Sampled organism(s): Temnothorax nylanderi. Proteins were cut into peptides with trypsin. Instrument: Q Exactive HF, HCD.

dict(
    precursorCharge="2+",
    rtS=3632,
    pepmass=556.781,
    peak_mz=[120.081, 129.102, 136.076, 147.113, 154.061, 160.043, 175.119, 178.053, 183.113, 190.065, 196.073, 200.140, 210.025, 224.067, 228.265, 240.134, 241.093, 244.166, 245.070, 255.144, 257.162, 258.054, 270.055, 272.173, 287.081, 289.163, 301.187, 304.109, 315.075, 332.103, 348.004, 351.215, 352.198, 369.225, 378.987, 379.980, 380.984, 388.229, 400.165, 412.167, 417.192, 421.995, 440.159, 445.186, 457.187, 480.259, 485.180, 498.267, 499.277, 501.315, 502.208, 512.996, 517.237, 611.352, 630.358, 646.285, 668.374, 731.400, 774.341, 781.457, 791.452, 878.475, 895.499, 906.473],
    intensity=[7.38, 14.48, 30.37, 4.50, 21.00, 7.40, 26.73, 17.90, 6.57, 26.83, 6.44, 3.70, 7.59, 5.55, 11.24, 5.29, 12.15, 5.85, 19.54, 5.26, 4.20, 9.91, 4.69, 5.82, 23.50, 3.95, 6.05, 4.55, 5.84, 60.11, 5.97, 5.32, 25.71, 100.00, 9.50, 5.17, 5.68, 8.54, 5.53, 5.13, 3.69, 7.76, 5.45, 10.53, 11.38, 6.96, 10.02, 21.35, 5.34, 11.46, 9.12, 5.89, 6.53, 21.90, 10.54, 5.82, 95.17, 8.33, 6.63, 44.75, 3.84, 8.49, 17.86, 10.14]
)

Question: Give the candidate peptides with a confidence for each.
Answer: (cam)-C(cam)NLGLEPPR
Match probability: 90%
Other contenders: none close

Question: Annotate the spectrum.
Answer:
ion	m/z
y1	175.119
y2	272.173
y3	369.225
y4	498.267
y5	611.352
y6	668.374
y7	781.457
y8	895.499
b2	332.103
b3	445.186
b4	502.208
y2-NH3	255.144
y3-H2O	351.215
y3-NH3	352.198
y4-H2O	480.259
y8-NH3	878.475
b2-NH3	315.075
b4-NH3	485.180
a1	190.065
a2	304.109
a3	417.192